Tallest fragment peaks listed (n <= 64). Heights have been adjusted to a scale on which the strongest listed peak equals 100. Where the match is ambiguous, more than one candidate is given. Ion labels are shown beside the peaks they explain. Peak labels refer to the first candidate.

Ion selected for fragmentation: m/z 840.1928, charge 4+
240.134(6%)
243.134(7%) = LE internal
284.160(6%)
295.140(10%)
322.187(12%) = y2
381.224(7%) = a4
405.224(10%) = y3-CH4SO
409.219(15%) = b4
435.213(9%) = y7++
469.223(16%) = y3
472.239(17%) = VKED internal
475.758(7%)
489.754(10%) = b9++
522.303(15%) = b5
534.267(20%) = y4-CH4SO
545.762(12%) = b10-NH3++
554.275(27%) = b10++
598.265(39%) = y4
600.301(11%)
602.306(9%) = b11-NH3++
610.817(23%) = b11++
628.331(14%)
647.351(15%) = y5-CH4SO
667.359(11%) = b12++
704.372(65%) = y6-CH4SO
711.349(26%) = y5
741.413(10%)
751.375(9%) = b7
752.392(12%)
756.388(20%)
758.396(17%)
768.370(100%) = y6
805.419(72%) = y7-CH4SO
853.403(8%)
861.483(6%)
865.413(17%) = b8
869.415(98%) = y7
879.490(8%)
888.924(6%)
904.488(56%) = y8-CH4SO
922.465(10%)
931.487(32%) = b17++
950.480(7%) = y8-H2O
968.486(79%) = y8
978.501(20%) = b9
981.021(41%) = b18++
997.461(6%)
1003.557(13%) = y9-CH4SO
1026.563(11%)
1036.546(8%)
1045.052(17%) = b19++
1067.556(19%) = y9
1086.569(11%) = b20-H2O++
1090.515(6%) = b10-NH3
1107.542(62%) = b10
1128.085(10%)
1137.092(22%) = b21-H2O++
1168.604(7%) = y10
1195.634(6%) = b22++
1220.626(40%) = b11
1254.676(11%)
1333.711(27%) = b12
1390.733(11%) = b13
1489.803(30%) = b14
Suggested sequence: GTLHLNDNLEILGVKEDVQTTVVTGIEM(+15.99)FR
Conf.: confident, 99%
Modifications: oxidation on M28 | Formula: C146H241N39O49S | Mass error: +4.0 ppm | Explained intensity: 86% | Backbone bonds with an ion: 22 of 29 | Protein: Elongation factor Tu (tuf, C7GG86) | Protein positions: 235-264

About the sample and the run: Species of origin: Roseburia intestinalis L1-82. Conditions of this sample: strain: L1-82; genome: PRJNA30005; medium: YCFA with 0.5% glucose; time: mid-exponential phase. The peptides result from digestion with trypsin. The measurements used Q Exactive as the mass spectrometer and HCD for fragmentation.